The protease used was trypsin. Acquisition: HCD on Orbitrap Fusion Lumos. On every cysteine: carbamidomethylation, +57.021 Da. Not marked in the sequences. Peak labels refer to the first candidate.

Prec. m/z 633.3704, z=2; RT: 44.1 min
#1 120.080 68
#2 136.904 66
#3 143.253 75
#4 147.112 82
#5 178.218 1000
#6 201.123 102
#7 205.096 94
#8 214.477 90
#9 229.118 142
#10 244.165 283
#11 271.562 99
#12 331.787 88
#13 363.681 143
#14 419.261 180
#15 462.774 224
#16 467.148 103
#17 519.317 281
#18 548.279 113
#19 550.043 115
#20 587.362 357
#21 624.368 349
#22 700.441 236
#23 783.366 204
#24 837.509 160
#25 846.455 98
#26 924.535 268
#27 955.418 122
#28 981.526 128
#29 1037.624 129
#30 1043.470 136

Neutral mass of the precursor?
In daltons, 1264.726, from (m/z − 1.00728) × 2.

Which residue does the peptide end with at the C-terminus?
Arginine, written R.

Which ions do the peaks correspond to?
587.362 is y4, 624.368 is precursor-H2O(2+), 519.317 is y8(2+), 924.535 is y7, 700.441 is y5, 462.774 is y7(2+), 419.261 is y6(2+), 837.509 is y6, 229.118 is b2, 1037.624 is y8, 548.279 is b5-H2O, 201.123 is a2

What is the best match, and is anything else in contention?
EVISHIGK[GG]LR
Assignment confidence: near certain, 99%

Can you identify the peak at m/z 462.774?
The ion y7(2+) accounts for m/z 462.774: the last 7 residues (SHIGKLR), charge 2+.

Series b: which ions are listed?
b2.

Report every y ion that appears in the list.
y4, y5, y6, y7 and y8.